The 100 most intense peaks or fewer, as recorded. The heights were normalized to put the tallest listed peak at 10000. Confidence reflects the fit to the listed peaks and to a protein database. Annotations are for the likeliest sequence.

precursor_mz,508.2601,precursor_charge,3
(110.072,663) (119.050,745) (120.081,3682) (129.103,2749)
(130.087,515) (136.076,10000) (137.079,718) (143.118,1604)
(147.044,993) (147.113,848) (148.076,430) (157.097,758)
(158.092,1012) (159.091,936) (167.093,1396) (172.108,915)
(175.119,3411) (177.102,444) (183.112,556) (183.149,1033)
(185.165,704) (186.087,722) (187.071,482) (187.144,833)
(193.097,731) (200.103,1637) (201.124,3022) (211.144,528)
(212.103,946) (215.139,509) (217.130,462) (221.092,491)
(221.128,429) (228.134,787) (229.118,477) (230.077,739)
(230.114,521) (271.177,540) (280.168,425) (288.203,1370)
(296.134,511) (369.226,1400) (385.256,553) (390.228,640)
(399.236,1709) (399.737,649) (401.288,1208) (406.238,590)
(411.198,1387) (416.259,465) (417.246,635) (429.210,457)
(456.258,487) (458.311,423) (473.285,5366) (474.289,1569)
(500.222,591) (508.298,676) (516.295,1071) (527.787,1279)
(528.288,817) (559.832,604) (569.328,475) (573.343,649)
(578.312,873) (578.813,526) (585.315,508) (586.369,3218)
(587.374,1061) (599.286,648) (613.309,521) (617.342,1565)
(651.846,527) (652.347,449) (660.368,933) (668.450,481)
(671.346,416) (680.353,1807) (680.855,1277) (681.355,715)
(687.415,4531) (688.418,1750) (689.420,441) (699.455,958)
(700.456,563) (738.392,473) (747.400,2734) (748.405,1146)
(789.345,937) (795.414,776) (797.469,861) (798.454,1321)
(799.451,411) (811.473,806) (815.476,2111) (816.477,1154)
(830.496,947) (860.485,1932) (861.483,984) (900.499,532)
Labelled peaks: 175.119 [y1 +R]; 288.203 [y2 +L]; 401.288 [y3 +L]; 573.343 [y5 +GD]; 660.368 [y6 +S]; 747.400 [y7 +S]; 860.485 [y8 +L]; 527.787 [y9^2+ +H[Carbamidomethyl]]; 578.312 [y10^2+ +T]; 651.846 [y11^2+ +F]; 680.353 [y12^2+ +G]; 221.092 [b2 +YG]; 158.092 [y1-NH3]; 271.177 [y2-NH3]; 671.346 [y12-H2O^2+]; 193.097 [a2]; 500.222 [internal-GFTH[Carbamidomethyl]]; 110.072 [H immonium]; 120.081 [F immonium]; 136.076 [Y immonium]; 137.079 [Y immonium isotope]; 528.288 [y9^2+ isotope]; 578.813 [y10^2+ isotope]; 652.347 [y11^2+ isotope]; 680.855 [y12^2+ isotope]; 681.355 [y12^2+ 2nd isotope]; 748.405 [y7 isotope]; 861.483 [y8 isotope]
Possible sequences:
1. YGFTH[Carbamidomethyl]LSSGDLLR (90%)
Modifications: carbamidomethylation on H5
Formula: C68H103N19O21
Calculated monoisotopic mass: 1521.7576 Da
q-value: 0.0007
Source protein: Inosine triphosphate pyrophosphatase (GEV33_013836, A0A8J6L7N5)
Position in protein: 33-45
Taxon: Tenebrio molitor
Measured neutral mass: 1521.758 Da
Residues whose order the peaks leave open: G9-D10

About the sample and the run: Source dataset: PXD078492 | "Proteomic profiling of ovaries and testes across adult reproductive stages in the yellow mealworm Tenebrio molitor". The origin of the sample is Tenebrio molitor. Recorded for this sample: material: ovary; time: 1 days post-eclosion. Proteins were proteolysed with trypsin. Instrument: Q Exactive HF, HCD.